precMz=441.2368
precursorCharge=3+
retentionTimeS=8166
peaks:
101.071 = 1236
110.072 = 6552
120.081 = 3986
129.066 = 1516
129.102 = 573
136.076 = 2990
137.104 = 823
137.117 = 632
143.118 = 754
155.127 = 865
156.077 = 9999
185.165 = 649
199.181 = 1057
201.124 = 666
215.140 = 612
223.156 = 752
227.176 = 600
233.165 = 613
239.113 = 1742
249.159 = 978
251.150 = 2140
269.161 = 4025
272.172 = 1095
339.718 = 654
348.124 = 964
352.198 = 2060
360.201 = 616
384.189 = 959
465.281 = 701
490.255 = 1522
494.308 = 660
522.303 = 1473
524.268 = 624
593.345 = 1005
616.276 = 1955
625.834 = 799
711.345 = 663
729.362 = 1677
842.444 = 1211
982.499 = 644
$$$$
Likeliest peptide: AGLTHIITMDLH [low, 50%]; or AGLTHLITMDLH [low, 50%]
Leucine and isoleucine cannot be told apart here.
Fragment assignments (top candidate): 156.077 -> y1+ | 110.072 -> Imm-H | 269.161 -> y2+ | 251.150 -> y2-H2O+ | 352.198 -> internal-LTH | 616.276 -> y5+ | 239.113 -> internal-TH | 729.362 -> y6+ | 490.255 -> y8++ | 129.066 -> b2+ | 101.071 -> a2+ | 842.444 -> y7+ | 199.181 -> internal-II-CO | 593.345 -> b6+ | 348.124 -> internal-TMD | 384.189 -> y3+ | 625.834 -> y11++ | 465.281 -> internal-LTHI | 711.345 -> y6-H2O+ | 215.140 -> internal-LT | 227.176 -> internal-II

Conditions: The sample originates from Homo sapiens. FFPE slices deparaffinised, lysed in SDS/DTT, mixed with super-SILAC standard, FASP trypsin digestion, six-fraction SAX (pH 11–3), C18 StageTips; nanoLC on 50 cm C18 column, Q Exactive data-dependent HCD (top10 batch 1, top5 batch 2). Sample conditions: material: formalin-fixed paraffin-embedded tumor tissue; clinical group: diffuse large B-cell lymphoma; mixed: patient tumor and super-SILAC cell line standard; extract: tryptic peptides, strong anion exchange fractionation. The fragments were produced by HCD.